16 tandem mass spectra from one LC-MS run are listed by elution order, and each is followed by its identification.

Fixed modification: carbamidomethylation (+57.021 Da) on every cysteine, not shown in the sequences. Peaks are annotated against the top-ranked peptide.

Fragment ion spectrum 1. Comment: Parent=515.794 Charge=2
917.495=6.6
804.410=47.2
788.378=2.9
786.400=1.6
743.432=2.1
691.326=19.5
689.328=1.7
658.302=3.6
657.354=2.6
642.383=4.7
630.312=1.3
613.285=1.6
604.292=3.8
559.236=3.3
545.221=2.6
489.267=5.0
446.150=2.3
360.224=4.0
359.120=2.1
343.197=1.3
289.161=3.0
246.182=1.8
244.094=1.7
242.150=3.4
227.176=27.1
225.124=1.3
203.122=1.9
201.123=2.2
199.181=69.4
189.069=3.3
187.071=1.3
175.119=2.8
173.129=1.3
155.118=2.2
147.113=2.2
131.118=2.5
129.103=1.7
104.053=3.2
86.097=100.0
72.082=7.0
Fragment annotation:
- 72.08: immonium V
- 86.10: immonium L/I
- 129.10: y1-H2O
- 147.11: y1
- 173.13: int LS-CO
- 199.18: a2
- 201.12: int LS
- 227.18: b2
- 244.09: int EN
- 246.18: y2
- 343.20: y3-NH3
- 359.12: int DEN
- 360.22: y3
- 446.15: int SDEN
- 489.27: y4
- 604.29: y5
- 691.33: y6
- 786.40: y7-H2O
- 804.41: y7
- 917.50: y8
Matches:
#1 IILSDENVK, 0.99

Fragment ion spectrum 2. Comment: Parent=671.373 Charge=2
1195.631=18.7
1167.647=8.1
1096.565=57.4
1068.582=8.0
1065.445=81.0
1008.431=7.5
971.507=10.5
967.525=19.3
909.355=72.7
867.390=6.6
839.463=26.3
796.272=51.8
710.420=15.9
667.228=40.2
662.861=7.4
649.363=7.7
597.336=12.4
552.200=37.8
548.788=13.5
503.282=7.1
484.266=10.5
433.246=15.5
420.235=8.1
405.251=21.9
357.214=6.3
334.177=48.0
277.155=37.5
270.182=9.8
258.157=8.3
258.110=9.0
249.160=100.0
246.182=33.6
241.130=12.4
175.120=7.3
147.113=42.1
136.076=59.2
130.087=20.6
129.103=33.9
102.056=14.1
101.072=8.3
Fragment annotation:
- 101.07: immonium Q
- 102.06: immonium E
- 129.10: y1-H2O
- 130.09: y1-NH3
- 147.11: y1
- 241.13: b2-NH3
- 246.18: y2
- 258.16: b2
- 357.21: y3-H2O
- 420.24: b7++
- 484.27: b8++
- 503.28: y4
- 548.79: b9++
- 597.34: b5
- 662.86: precursor-NH3++
- 710.42: b6
- 839.46: b7
- 967.53: b8
- 971.51: y8
- 1068.58: a9
- 1096.57: b9
- 1167.65: a10
- 1195.63: b10
Matches:
#1 TRLPELEQEVK, 0.99

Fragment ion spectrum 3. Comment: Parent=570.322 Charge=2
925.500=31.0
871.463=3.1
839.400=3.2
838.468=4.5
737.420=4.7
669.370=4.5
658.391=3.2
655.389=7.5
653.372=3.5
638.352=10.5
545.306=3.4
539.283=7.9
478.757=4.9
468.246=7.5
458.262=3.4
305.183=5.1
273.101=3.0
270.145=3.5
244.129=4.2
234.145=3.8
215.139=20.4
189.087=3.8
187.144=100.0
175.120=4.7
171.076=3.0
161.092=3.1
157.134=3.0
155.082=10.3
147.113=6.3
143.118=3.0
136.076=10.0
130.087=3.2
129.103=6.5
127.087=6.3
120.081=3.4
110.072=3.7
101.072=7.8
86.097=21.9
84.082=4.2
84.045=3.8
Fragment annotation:
- 84.08: immonium K-NH3
- 86.10: immonium L/I
- 129.10: y1-H2O
- 130.09: y1-NH3
- 136.08: immonium Y
- 147.11: y1
- 161.09: int ST-CO
- 171.08: int ST-H2O
- 187.14: a2
- 189.09: int ST
- 215.14: b2
- 234.15: y2
- 270.15: y5++
- 305.18: y3
- 468.25: y4
- 539.28: y5
- 638.35: y6
- 737.42: y7
- 838.47: y8
- 925.50: y9
Matches:
#1 TISTVVAYASK, 0.99

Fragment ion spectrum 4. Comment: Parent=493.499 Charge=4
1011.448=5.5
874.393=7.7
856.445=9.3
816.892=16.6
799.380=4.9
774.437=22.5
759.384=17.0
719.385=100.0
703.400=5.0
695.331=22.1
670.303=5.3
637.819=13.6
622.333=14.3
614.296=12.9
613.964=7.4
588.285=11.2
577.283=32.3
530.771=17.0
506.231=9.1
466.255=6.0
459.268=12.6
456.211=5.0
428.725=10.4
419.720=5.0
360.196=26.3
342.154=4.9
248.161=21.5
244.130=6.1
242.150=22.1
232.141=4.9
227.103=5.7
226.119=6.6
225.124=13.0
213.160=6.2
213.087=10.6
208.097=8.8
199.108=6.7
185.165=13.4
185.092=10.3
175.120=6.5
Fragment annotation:
- 175.12: y1
- 185.09: int PD-CO
- 213.09: int PD
- 225.12: b2-NH3
- 226.12: int QP
- 232.14: y2
- 242.15: b2
- 244.13: int DK
- 342.15: int GFH
- 360.20: y6++
- 428.73: y7++
- 456.21: int PDKD
- 459.27: y4
- 530.77: y9++
- 577.28: y15+++
- 588.29: y10++
- 622.33: y5
- 637.82: y11++
- 670.30: int PDKDVD
- 695.33: y12++
- 719.39: y6
- 759.38: y13++
- 816.89: y14++
- 856.45: y7
Matches:
#1 IQPDKDVDGFHPYNIGR, 0.99

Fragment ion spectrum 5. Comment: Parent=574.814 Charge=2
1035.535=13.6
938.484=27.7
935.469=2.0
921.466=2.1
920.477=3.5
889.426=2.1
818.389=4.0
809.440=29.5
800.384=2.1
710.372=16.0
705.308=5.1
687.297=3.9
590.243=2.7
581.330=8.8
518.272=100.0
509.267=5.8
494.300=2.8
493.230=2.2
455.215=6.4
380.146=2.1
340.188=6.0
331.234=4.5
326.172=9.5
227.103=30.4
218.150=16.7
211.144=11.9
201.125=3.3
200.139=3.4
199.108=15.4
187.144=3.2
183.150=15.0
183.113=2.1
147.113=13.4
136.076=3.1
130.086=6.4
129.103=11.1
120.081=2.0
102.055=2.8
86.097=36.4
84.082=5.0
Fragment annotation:
- 84.08: immonium K-NH3
- 86.10: immonium L/I
- 102.06: immonium E
- 129.10: y1-H2O
- 130.09: y1-NH3
- 136.08: immonium Y
- 147.11: y1
- 183.15: a2
- 199.11: int PE-CO
- 200.14: y2-H2O
- 201.13: y2-NH3
- 211.14: b2
- 218.15: y2
- 227.10: int PE
- 326.17: int PEV
- 331.23: y3
- 340.19: b3
- 380.15: int ESY
- 455.22: int PEVE
- 493.23: int ESYI
- 494.30: y4
- 509.27: y9-H2O++
- 518.27: y9++
- 581.33: y5
- 705.31: int PEVESY
- 710.37: y6
- 800.38: b7-H2O
- 809.44: y7
- 818.39: b7
- 920.48: y8-H2O
- 921.47: y8-NH3
- 938.48: y8
- 1035.54: y9
Matches:
#1 LPEVESYIAK, 0.99

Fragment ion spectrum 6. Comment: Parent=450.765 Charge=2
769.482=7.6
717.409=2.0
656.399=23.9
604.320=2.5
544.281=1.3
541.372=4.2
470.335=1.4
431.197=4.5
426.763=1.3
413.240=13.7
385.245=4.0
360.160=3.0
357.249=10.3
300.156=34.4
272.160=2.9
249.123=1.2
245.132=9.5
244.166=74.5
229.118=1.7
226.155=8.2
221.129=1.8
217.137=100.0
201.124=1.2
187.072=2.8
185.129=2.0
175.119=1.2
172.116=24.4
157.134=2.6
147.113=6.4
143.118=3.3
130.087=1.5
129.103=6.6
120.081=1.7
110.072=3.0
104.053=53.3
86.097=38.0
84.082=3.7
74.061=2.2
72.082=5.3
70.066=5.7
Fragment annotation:
- 70.07: immonium P
- 84.08: immonium K-NH3
- 86.10: immonium L/I
- 104.05: immonium M
- 129.10: y1-H2O
- 130.09: y1-NH3
- 147.11: y1
- 157.13: int AI-CO
- 185.13: int AI
- 187.07: int DA
- 201.12: int ID-CO
- 217.14: a2
- 226.16: y2-H2O
- 229.12: int ID
- 244.17: y2
- 245.13: b2
- 300.16: int IDA
- 357.25: y3
- 360.16: b3
- 385.25: y7++
- 413.24: int IDAI
- 431.20: b4
- 470.34: y4
- 541.37: y5
- 544.28: b5
- 656.40: y6
- 769.48: y7
Matches:
#1 MIDAIIPK, 0.99

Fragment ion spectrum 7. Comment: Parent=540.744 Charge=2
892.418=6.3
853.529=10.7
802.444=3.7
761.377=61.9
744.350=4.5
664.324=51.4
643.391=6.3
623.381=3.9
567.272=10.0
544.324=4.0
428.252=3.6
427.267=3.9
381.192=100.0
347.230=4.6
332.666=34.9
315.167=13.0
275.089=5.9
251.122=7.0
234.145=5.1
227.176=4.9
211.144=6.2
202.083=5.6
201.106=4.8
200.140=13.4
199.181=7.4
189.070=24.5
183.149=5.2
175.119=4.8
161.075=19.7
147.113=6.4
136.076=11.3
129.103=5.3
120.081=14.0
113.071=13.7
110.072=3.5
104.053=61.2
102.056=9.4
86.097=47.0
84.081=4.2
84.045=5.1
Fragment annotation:
- 104.05: immonium M
- 120.08: immonium F
- 161.08: a2
- 175.12: y1
- 189.07: b2
- 332.67: y6++
- 381.19: y7++
- 567.27: y5
- 664.32: y6
- 744.35: y7-NH3
- 761.38: y7
- 892.42: y8
Matches:
#1 GMMPPGFMGR, 0.99

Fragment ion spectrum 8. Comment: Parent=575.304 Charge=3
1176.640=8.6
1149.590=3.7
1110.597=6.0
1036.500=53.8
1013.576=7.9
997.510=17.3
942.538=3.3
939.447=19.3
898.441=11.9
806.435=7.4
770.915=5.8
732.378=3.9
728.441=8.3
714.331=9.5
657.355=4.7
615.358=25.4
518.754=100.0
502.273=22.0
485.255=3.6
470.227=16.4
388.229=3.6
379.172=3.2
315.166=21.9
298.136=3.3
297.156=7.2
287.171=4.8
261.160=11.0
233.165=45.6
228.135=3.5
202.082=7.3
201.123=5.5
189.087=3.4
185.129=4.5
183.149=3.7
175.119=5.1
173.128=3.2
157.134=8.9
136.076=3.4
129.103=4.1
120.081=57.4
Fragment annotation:
- 120.08: immonium F
- 173.13: int SL-CO
- 175.12: y1
- 201.12: int SL
- 202.08: int NS
- 228.14: int LN
- 233.17: a2
- 261.16: b2
- 297.16: int LNS-H2O
- 315.17: int LNS
- 470.23: y7++
- 518.75: y8++
- 714.33: y5
- 732.38: y12++
- 939.45: y7
- 1036.50: y8
- 1149.59: y9
Matches:
#1 FLNSLLPPQHECLR, 0.90
Looks chimeric with: LAGAVHYADVIINVNR/3 at m/z 575.65, with b2 185.13, y3 388.23, y4 502.27, y5 615.36, y6 728.44, b9 898.44, y8 942.54, b10 997.51, y9 1013.58, b11 1110.60, y10 1176.64

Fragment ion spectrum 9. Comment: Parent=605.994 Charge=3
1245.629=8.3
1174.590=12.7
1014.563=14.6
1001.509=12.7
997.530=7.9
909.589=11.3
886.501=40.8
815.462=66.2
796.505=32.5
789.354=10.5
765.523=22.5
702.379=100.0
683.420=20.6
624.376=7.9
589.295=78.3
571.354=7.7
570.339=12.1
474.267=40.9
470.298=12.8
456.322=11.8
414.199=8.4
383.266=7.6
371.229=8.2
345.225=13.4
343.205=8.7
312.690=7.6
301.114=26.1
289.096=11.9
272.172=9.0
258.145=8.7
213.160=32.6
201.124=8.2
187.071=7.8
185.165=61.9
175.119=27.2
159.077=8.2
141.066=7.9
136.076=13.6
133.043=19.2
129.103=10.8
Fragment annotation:
- 133.04: immonium C(cam)
- 141.07: int TG-H2O
- 159.08: int TG
- 175.12: y1
- 185.17: a2
- 201.12: int VT
- 213.16: b2
- 258.15: int VTG
- 289.10: int CQ
- 345.23: y3
- 371.23: b4
- 470.30: b5
- 474.27: y4
- 589.30: y5
- 624.38: b7-H2O
- 702.38: y6
- 815.46: y7
- 886.50: y8
- 997.53: y9-NH3
- 1001.51: b10
- 1014.56: y9
- 1174.59: y10
- 1245.63: y11
Matches:
#1 IVTGVTACQALLDEAVR, 0.99

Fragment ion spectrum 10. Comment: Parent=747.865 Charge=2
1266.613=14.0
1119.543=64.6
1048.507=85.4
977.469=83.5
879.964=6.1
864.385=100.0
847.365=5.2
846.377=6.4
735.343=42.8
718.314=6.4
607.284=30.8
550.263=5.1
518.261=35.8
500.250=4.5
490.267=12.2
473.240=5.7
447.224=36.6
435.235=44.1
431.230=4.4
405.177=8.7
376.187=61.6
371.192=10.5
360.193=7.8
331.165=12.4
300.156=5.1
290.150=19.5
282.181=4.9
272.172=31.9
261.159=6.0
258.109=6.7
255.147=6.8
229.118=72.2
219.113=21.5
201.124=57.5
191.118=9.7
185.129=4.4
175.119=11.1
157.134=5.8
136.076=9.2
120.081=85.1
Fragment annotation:
- 120.08: immonium F
- 136.08: immonium Y
- 157.13: int AI-CO
- 175.12: y1
- 185.13: int AI
- 191.12: int FA-CO
- 201.12: a2
- 219.11: int FA
- 229.12: b2
- 255.15: y2-NH3
- 258.11: int EQ
- 261.16: int LF
- 272.17: y2
- 290.15: int FAA
- 371.19: int IEQ
- 376.19: b3
- 435.24: y3
- 447.22: b4
- 490.27: a5
- 500.25: b5-H2O
- 518.26: b5
- 550.26: y4
- 607.28: y5
- 718.31: y6-NH3
- 735.34: y6
- 846.38: y7-H2O
- 847.37: y7-NH3
- 864.39: y7
- 977.47: y8
- 1048.51: y9
- 1119.54: y10
- 1266.61: y11
Matches:
#1 DLFAAIEQGDYPR, 0.99

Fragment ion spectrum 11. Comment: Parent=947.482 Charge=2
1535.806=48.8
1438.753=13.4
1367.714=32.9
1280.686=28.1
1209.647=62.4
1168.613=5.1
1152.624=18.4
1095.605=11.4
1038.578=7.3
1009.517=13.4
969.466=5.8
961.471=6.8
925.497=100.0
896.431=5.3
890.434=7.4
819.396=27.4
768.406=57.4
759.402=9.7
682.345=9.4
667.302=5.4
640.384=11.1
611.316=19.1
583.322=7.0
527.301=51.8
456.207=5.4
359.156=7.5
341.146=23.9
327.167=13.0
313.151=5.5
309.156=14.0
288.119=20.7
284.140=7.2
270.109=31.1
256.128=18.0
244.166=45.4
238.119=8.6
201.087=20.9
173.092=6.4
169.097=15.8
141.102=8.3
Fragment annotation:
- 141.10: int AP-CO
- 169.10: int AP
- 173.09: a2
- 201.09: b2
- 238.12: int SAP-H2O
- 244.17: y2
- 256.13: int SAP
- 270.11: b3-H2O
- 284.14: int PW
- 288.12: b3
- 327.17: int SAPA
- 341.15: b4-H2O
- 359.16: b4
- 456.21: b5
- 527.30: y4
- 640.38: y5
- 667.30: b8-H2O
- 682.35: int PGMLPW
- 759.40: y16-H2O++
- 768.41: y16++
- 925.50: y8
- 969.47: b12
- 1038.58: y9
- 1095.61: y10
- 1152.62: y11
- 1209.65: y12
- 1280.69: y13
- 1438.75: y15
- 1535.81: y16
Matches:
#1 AESAPASAGGGLPGMLPWPK, 0.99

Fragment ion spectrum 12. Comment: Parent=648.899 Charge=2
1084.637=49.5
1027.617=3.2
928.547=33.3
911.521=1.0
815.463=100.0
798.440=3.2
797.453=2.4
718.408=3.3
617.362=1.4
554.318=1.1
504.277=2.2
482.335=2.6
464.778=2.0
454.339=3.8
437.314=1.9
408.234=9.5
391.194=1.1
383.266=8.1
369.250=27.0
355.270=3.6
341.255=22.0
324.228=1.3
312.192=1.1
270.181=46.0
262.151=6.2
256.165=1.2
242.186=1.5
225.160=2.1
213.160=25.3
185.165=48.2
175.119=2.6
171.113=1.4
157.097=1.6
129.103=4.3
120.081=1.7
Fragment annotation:
- 129.10: int GV-CO
- 157.10: int GV
- 171.11: int IG
- 175.12: y1
- 185.17: a2
- 213.16: b2
- 242.19: a3
- 262.15: y2
- 270.18: b3
- 312.19: int IPT
- 341.26: a4
- 369.25: b4
- 383.27: int IGVI
- 391.19: y3
- 408.23: y7++
- 454.34: a5
- 464.78: y8++
- 482.34: b5
- 504.28: y4
- 554.32: int PTLLE
- 617.36: y5
- 718.41: y6
- 797.45: y7-H2O
- 798.44: y7-NH3
- 815.46: y7
- 911.52: y8-NH3
- 928.55: y8
- 1027.62: y9
- 1084.64: y10
Matches:
#1 VIGVIPTLLESR, 0.99

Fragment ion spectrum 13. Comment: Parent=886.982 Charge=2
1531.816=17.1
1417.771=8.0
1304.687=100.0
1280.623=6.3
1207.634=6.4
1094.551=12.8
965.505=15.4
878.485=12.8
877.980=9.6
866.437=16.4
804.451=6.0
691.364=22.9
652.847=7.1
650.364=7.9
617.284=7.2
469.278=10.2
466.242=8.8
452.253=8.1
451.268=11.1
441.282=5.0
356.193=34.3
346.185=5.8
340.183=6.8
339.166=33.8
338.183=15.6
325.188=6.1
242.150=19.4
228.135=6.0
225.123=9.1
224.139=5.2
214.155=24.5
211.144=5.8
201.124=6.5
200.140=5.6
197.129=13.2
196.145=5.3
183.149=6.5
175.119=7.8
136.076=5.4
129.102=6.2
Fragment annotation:
- 136.08: immonium Y
- 175.12: y1
- 183.15: int LP-CO
- 200.14: int IN-CO
- 211.14: int LP
- 214.16: a2
- 224.14: b2-H2O
- 225.12: b2-NH3
- 228.14: int IN
- 242.15: b2
- 325.19: int NLP
- 338.18: b3-H2O
- 339.17: b3-NH3
- 340.18: int PLE
- 356.19: b3
- 441.28: a4
- 451.27: b4-H2O
- 452.25: b4-NH3
- 466.24: y3
- 469.28: b4
- 650.36: y5
- 652.85: y11++
- 866.44: y7
- 877.98: precursor-H2O++
- 878.49: precursor-H2O++ M+1
- 965.51: y8
- 1094.55: y9
- 1207.63: y10
- 1304.69: y11
- 1417.77: y12
- 1531.82: y13
Matches:
#1 QINLPLEVSEAIYQR, 0.99

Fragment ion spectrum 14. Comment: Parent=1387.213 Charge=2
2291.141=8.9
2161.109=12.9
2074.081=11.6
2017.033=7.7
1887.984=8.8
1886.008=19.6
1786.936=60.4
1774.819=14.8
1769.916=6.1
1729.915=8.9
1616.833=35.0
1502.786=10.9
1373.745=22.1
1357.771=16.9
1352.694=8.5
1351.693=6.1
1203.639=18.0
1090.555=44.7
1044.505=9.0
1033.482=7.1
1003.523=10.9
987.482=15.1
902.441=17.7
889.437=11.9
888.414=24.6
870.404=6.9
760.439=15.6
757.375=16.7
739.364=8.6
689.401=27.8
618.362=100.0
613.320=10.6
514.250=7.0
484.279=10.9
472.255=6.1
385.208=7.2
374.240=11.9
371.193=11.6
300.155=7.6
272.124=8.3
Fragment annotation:
- 272.12: int AEA
- 300.16: b3
- 371.19: b4
- 374.24: y4
- 385.21: int AEAL
- 472.26: int PFGGI
- 484.28: b5
- 613.32: b6
- 618.36: y6
- 689.40: y7
- 739.36: b8-H2O
- 757.38: b8
- 760.44: y8
- 870.40: b9-H2O
- 888.41: b9
- 987.48: b10
- 1003.52: y10
- 1044.51: b11
- 1090.56: y11
- 1203.64: y12
- 1373.75: y14
- 1502.79: y15
- 1616.83: y16
- 1729.92: y17
- 1769.92: y18-NH3
- 1786.94: y18
- 1886.01: y19
- 2017.03: y20
- 2074.08: y21
- 2161.11: y22
Matches:
#1 VAEALESGMVGINEGLISNEAAPFGGIK, 0.99

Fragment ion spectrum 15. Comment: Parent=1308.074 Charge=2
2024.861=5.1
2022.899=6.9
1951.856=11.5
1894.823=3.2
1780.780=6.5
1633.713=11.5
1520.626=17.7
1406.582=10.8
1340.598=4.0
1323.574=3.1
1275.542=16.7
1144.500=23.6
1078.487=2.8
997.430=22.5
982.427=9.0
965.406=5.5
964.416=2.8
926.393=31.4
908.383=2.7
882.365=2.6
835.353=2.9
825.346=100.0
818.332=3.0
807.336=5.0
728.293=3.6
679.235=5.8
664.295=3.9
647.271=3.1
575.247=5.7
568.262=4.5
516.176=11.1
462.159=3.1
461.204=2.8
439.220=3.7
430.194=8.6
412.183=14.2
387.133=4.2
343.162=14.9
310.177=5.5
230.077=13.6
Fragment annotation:
- 230.08: b2
- 310.18: y2
- 343.16: b3
- 387.13: int PCE
- 412.18: b4-H2O
- 430.19: b4
- 439.22: y3
- 516.18: int PCEE
- 568.26: y4
- 575.25: b5-H2O
- 647.27: b6-NH3
- 664.30: b6
- 679.24: int PCEEY
- 728.29: y5
- 807.34: y6-H2O
- 818.33: b8-NH3
- 825.35: y6
- 835.35: b8
- 908.38: y7-H2O
- 926.39: y7
- 964.42: b9-H2O
- 965.41: b9-NH3
- 982.43: b9
- 997.43: y8
- 1078.49: b10-NH3
- 1144.50: y9
- 1275.54: y10
- 1323.57: b12-NH3
- 1340.60: b12
- 1406.58: y11
- 1520.63: y12
- 1633.71: y13
- 1780.78: y14
- 1894.82: y15
- 1951.86: y16
Matches:
#1 NDLSYAGNFLNMMFATPCEEYK, 0.99

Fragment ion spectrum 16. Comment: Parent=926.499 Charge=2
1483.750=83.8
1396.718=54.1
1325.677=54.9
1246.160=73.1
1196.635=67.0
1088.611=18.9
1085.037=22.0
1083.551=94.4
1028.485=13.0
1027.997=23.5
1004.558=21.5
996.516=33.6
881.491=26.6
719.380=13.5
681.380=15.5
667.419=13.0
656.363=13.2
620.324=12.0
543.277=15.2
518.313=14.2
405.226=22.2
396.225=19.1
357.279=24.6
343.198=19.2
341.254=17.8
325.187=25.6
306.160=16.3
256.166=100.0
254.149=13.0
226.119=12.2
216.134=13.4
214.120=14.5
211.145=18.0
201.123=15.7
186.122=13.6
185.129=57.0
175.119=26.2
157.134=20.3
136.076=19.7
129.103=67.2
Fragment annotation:
- 136.08: immonium Y
- 157.13: a2
- 175.12: y1
- 185.13: b2
- 201.12: int LS
- 256.17: b3
- 306.16: y2
- 343.20: int AALS
- 405.23: y3
- 518.31: y4
- 656.36: b7
- 681.38: y5
- 881.49: y7
- 996.52: y8
- 1083.55: y9
- 1196.64: y10
- 1325.68: y11
- 1396.72: y12
- 1483.75: y13
Matches:
#1 LAALSAELSDSLYIVMR, 0.99

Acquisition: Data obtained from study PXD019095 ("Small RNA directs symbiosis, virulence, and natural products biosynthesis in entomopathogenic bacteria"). The analysed material came from Photorhabdus laumondii. Proteolysis was carried out with trypsin. For these measurements the instrument was Q Exactive.